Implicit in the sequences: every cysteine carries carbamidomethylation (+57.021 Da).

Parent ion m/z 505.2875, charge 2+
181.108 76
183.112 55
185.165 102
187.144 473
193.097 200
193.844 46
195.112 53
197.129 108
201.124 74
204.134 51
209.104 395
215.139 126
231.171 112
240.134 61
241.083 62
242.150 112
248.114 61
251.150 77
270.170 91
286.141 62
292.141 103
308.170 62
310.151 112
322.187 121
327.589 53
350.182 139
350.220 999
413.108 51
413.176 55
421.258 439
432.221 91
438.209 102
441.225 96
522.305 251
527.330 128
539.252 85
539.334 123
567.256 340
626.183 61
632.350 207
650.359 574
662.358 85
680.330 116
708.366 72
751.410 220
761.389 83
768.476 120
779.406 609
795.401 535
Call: VLHATQELV (prob. 0.98)
Modifications: none | Molecular formula: C45H76N12O14 | Theoretical neutral mass: 1008.5604 Da | Backbone bonds with an ion: 5 of 8 | Neutral mass: 1008.560 Da
Ion assignments: 231.171 [y2] | 350.220 [b3] | 421.258 [b4] | 522.305 [b5] | 650.359 [b6] | 779.406 [b7] | 632.350 [b6-H2O] | 761.389 [b7-H2O] | 185.165 [a2] | 751.410 [a7] | 181.108 [internal HA-CO] | 209.104 [internal HA] | 251.150 [internal LH] | 292.141 [internal HAT-H2O] | 310.151 [internal HAT] | 322.187 [internal LHA] | 438.209 [internal HATQ]

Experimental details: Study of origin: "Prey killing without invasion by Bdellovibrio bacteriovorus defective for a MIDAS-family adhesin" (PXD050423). The sample: organism: Escherichia coli prey with Bdellovibrio bacteriovorus predator; strain: B. bacteriovorus HD100 Δbd0875 on E. coli S17-1; material: empty bdelloplasts enriched by Percoll gradient; genotype: predator deletion of bd0875 (MIDAS adhesin). Cleaved with trypsin. Acquired on Q Exactive with HCD.